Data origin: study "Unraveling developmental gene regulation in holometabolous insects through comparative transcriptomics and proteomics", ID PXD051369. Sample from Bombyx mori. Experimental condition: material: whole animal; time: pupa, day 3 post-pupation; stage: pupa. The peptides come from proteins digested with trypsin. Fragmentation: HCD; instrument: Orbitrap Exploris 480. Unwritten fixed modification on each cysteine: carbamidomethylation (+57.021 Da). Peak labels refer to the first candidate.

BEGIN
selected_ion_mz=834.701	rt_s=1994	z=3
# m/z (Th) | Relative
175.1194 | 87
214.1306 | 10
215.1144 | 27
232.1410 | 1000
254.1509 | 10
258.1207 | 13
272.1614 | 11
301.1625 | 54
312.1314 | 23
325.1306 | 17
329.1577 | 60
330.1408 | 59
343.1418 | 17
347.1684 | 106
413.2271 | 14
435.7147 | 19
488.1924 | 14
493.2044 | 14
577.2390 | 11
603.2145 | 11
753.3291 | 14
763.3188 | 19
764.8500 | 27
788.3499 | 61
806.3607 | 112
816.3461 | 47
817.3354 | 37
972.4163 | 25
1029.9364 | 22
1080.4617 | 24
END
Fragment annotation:
y1 +R 175.1194
y3 +TH 413.2271
y7++ 435.7147
y13++ 764.8500
y17++ 972.4163
y18++ +D 1029.9364
y19++ +T 1080.4617
b3 +LGT 272.1614
b3-H2O 254.1509
Best hit: LGTATDGENDHSVYGDDRADTHR - 90%
PTMs: none
Formula: C100H152N34O42
Theoretical neutral mass: 2501.0803 Da
Matched intensity: 12%
Cleavages seen: 8 of 22
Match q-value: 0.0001
Neutral mass: 2501.081 Da